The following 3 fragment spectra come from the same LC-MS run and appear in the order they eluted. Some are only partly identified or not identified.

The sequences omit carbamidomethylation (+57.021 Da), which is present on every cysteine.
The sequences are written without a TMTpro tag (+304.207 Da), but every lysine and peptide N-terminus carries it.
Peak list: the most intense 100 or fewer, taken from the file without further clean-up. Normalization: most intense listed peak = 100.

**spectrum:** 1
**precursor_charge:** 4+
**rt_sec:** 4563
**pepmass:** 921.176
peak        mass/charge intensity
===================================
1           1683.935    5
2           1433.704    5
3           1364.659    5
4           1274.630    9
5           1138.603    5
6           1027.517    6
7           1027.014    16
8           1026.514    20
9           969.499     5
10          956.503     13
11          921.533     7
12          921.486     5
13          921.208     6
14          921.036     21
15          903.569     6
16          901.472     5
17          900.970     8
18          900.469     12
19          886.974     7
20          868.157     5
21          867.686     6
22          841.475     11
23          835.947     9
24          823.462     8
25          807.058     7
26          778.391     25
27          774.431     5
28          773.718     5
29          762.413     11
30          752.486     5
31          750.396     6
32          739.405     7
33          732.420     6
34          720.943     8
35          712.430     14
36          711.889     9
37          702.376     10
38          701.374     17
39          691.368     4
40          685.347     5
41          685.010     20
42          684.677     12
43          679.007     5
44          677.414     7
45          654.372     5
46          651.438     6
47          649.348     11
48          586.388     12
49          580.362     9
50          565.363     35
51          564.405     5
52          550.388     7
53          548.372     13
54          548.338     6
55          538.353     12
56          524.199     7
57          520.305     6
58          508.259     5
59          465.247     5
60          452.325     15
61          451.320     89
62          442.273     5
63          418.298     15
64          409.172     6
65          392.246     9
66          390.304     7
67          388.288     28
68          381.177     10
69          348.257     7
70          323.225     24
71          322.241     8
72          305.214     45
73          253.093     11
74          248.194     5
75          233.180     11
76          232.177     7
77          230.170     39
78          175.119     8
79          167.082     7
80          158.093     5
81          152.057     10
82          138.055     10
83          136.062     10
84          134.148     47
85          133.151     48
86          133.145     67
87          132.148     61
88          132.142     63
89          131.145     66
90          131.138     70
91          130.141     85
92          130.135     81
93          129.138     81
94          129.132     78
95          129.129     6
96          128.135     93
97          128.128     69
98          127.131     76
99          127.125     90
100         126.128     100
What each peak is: tag reporter (126.128), tag reporter (128.135), tag reporter (127.125), y1 (451.320), tag reporter (130.141), tag reporter (129.138), tag reporter (130.135), tag reporter (129.132), tag reporter (127.131), tag reporter (131.138), tag reporter (128.128), tag reporter (133.145), tag reporter (131.145), tag reporter (132.142), tag reporter (132.148), tag reporter (133.151), tag reporter (134.148), cleaved tag (305.214), y2 (565.363), b4 (778.391), b12 2+ (1026.514), b12 3+ isotope (685.010), b12 2+ isotope (1027.014), y1 isotope (452.325), y3 (712.430), y5 (956.503), b10 2+ (900.469), b12 3+ (684.677), b8 2+ (762.413), y4 (841.475), b3 (649.348), b9 2+ (835.947), b7 2+ (711.889), b1 (392.246), y4-H2O (823.462), b10 2+ isotope (900.970), tag reporter (129.129), b2 (520.305), a4 (750.396), y2-NH3 (548.338), b12 2+ 2nd isotope (1027.517), internal EPKD (774.431), b12 3+ 2nd isotope (685.347), b6 2+ (654.372), y7-H3PO4 (1138.603), b10 2+ 2nd isotope (901.472)
Leading candidate: SQEEPKDTFEHDPS(+79.97)ES(+79.97)IDEFNK isolated at M+1 (confidence 99%)
Modifications: phosphorylation on S14 and phosphorylation on S16
Calculated monoisotopic mass: 3679.6790 Da
Bond coverage: 15 of 21
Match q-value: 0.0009
Organism: Mus musculus
Order not shown by the fragments: P5-K6, H11-D12, P13-I17

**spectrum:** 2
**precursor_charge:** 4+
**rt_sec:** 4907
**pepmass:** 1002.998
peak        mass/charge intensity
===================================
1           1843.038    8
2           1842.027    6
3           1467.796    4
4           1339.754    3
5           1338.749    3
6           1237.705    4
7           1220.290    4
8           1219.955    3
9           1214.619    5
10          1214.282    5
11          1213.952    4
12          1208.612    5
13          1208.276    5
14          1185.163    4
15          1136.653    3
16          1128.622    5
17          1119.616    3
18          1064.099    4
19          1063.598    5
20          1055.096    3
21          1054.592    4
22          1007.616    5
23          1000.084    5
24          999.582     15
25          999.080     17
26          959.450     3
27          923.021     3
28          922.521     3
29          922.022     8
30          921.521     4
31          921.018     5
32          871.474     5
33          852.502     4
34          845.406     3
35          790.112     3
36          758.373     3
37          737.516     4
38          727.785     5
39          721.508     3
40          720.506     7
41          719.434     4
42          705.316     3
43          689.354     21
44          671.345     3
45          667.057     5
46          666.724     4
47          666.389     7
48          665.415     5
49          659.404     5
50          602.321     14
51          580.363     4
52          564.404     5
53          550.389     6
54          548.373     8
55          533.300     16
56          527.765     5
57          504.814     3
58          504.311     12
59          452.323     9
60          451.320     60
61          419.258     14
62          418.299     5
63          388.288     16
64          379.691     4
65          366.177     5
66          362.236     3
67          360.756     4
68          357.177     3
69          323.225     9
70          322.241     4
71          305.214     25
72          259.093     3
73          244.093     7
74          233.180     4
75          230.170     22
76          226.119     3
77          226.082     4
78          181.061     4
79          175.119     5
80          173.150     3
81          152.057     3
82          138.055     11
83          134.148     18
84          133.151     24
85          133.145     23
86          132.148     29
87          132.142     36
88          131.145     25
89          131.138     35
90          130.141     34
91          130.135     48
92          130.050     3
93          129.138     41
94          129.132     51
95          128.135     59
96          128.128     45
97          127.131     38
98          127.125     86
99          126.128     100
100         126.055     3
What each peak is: tag reporter (126.128), tag reporter (127.125), y1 (451.320), tag reporter (128.135), tag reporter (129.132), tag reporter (130.135), tag reporter (128.128), tag reporter (129.138), tag reporter (127.131), tag reporter (132.142), tag reporter (131.138), tag reporter (130.141), tag reporter (132.148), tag reporter (131.145), cleaved tag (305.214), tag reporter (133.151), tag reporter (133.145), b4-H2O (689.354), tag reporter (134.148), y12 2+ (999.080), b2 (533.300), y12 2+ isotope (999.582), b1 (419.258), b3-H2O (602.321), y6 2+ (504.311), y1 isotope (452.323), y3 (720.506), y12 3+ (666.389), internal EPK (659.404), y12 3+ 2nd isotope (667.057), y6 (1007.616), y12 2+ 2nd isotope (1000.084), y13 2+ (1063.598), y12 3+ isotope (666.724), y3 2+ (360.756), y8 (1237.705), y10 (1467.796), y13 2+ isotope (1064.099), y13-H2O 2+ (1054.592), internal NIE (357.177), y6 2+ isotope (504.814), y15 3+ (790.112), y3 isotope (721.508), y9 (1338.749), y9 isotope (1339.754), y13-H2O 2+ isotope (1055.096), y7 (1136.653)
Leading candidate: NNSSS(+79.97)S(+79.97)NIENELEEPKETTEGTELRK isolated at M+1 (confidence 45%); else NNS(+79.97)SSS(+79.97)NIENELEEPKETTEGTELRK isolated at M+1 (confidence 15%); else NNS(+79.97)SS(+79.97)SNIENELEEPKETTEGTELRK isolated at M+1 (confidence 10%); else NNSS(+79.97)SS(+79.97)NIENELEEPKETTEGTELRK isolated at M+1 (confidence 5%); else none of these (confidence 25%)

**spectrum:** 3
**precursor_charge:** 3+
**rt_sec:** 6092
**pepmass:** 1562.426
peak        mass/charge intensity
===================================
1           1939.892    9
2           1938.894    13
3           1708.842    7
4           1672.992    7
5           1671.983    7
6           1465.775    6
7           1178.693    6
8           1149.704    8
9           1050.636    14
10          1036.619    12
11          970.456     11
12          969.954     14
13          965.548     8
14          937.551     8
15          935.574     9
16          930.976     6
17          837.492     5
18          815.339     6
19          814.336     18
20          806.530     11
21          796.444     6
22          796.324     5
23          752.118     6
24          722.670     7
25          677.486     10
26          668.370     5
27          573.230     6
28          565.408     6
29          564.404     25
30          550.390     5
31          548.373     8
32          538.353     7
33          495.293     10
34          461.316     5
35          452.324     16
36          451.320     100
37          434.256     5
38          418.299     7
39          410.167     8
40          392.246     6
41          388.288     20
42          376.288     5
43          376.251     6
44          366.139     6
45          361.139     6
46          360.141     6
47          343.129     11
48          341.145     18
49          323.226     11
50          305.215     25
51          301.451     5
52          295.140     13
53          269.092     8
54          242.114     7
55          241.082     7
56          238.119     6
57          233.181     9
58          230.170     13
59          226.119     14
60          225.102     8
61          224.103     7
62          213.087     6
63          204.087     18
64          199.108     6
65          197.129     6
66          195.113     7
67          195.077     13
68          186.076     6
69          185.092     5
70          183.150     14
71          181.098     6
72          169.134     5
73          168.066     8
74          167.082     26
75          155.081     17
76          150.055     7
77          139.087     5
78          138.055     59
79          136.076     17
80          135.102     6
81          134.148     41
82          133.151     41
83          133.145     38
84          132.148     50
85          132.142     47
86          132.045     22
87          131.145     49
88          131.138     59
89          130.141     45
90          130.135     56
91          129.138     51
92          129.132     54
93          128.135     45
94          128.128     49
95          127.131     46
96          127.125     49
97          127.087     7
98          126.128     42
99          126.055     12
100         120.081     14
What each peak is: y1 (451.320), tag reporter (131.138), tag reporter (130.135), tag reporter (129.132), tag reporter (129.138), tag reporter (132.148), tag reporter (128.128), tag reporter (127.125), tag reporter (131.145), tag reporter (132.142), tag reporter (127.131), tag reporter (130.141), tag reporter (128.135), tag reporter (126.128), tag reporter (134.148), tag reporter (133.151), tag reporter (133.145), cleaved tag (305.215), y2 (564.404), internal PQD (341.145), imm. Y (136.076), y1 isotope (452.324), imm. F (120.081), internal AGP (226.119), b13 2+ (969.954), b13 (1938.894), y6 (1036.619), b13 2+ isotope (970.456), y4 (806.530), y3 (677.486), y5 (935.574), b13 isotope (1939.892), y7 (1149.704), b5 (965.548), a5 (937.551), y13 isotope (1672.992), b11 (1708.842), internal PGS-H2O (224.103), internal PGS (242.114), y13 (1671.983), internal TEE (360.141), y2 isotope (565.408), b4 (837.492), b8 2+ (668.370), b1 (461.316)
Leading candidate: RTFQQIQEEEDDDYPGSYS(+79.97)PQDPSAGPLLTEELIK isolated at M+1 (confidence 55%); else RTFQQIQEEEDDDYPGS(+79.97)YSPQDPSAGPLLTEELIK isolated at M+1 (confidence 15%); else RTFQQIQEEEDDDYPGSY(+79.97)SPQDPSAGPLLTEELIK isolated at M+1 (confidence 10%); else RTFQQIQEEEDDDY(+79.97)PGSYSPQDPSAGPLLTEELIK isolated at M+1 (confidence 5%); else none of these (confidence 15%)
Organism: Mus musculus

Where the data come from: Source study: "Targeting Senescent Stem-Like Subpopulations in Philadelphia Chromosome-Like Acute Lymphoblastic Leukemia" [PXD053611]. The analysed material came from Mus musculus. Sample conditions: run type: fraction series; material: leukemia cells from xenograft; health: CRLF2-rearranged Ph-like B-cell acute lymphoblastic leukemia; treatment: ruxolitinib in vivo; extract: TiO2 phosphopeptide enrichment; mixed channels: ruxolitinib 0, 3, 7, 28, 56 days in two xenograft models; fraction: 14. The protease here was trypsin. How were the spectra acquired? On Q Exactive HF, using HCD.